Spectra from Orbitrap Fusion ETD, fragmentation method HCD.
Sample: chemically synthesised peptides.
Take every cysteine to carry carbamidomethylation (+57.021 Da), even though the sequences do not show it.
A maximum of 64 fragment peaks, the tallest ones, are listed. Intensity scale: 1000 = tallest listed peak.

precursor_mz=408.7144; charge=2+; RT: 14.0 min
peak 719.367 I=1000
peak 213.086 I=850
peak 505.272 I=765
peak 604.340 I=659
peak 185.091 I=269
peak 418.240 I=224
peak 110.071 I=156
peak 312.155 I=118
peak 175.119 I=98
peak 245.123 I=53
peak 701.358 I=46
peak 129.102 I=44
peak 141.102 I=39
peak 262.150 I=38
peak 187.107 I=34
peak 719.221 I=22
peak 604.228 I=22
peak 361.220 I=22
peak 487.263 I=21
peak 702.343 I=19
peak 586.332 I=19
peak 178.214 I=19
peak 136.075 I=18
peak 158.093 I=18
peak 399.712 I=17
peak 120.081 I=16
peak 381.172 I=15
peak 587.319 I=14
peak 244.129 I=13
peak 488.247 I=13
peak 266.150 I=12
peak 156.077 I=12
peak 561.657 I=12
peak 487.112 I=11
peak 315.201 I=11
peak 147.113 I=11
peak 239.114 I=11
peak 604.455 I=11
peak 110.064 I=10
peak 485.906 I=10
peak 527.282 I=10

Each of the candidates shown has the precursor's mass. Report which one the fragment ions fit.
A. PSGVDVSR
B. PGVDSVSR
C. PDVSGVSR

Pick C, PDVSGVSR.

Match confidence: very high
Peak annotations: 175.119 [y1] | 262.150 [y2] | 361.220 [y3] | 418.240 [y4] | 505.272 [y5] | 604.340 [y6] | 719.367 [y7] | 213.086 [b2] | 312.155 [b3] | 158.093 [y1-NH3] | 245.123 [y2-NH3] | 487.263 [y5-H2O] | 488.247 [y5-NH3] | 586.332 [y6-H2O] | 587.319 [y6-NH3] | 701.358 [y7-H2O] | 702.343 [y7-NH3] | 381.172 [b4-H2O] | 185.091 [a2] | 399.712 [p-H2O(2+)] | 187.107 [internal VS] | 244.129 [internal VSG]